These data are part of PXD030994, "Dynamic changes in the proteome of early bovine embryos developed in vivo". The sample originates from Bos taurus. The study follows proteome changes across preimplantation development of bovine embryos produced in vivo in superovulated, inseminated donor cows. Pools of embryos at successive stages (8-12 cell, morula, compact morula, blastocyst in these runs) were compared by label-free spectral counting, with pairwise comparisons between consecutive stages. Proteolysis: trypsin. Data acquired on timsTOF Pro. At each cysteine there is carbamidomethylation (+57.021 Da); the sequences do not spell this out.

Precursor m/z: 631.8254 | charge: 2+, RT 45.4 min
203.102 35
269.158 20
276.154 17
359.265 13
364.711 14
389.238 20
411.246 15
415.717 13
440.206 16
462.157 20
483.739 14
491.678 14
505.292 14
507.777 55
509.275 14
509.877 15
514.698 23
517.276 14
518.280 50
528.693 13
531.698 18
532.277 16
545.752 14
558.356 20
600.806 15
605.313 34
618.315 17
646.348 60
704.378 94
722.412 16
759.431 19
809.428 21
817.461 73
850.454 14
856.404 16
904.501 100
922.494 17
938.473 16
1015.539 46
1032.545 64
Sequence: TEQSLVSELEK
Confidence: very strong, 99%
Other possibilities: none close
Calculated mass: 1261.6402 Da; Precursor error: -3.1 ppm; Matched intensity: 51%; Backbone bonds with an ion: 8 of 10; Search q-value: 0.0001; Order not shown by the fragments: T1-E2, E10-K11
Peak annotations:
203.102: a(2)
276.154: y(2)
389.238: y(3)
507.777: y(9)-H2O++
518.280: y(4)
605.313: y(5)
704.378: y(6)
817.461: y(7)
856.404: b(8)-H2O
904.501: y(8)
1032.545: y(9)